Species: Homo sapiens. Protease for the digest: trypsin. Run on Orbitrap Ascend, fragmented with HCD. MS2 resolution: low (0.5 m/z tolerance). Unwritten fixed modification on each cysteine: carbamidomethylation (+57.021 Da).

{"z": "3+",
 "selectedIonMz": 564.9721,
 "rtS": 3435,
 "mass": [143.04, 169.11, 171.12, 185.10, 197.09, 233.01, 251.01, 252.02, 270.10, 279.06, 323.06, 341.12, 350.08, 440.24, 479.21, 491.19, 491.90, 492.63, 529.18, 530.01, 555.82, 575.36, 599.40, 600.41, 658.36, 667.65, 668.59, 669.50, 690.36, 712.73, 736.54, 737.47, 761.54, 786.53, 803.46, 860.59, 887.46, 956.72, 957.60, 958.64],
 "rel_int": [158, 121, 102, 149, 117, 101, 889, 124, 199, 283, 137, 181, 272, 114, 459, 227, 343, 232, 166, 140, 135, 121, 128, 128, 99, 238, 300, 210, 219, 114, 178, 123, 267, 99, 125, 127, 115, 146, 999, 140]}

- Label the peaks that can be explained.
  a2 = 251.01, b2 = 279.06, b3 = 350.08, y9++ = 479.21, y10++ = 529.18, y5 = 575.36, y6 = 690.36, b7 = 736.54, y7 = 761.54, y8 = 860.59, y9 = 957.60, y9 M+1 = 958.64

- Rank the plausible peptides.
  * DYAVSTVPVADGLHLK(+8) | 99%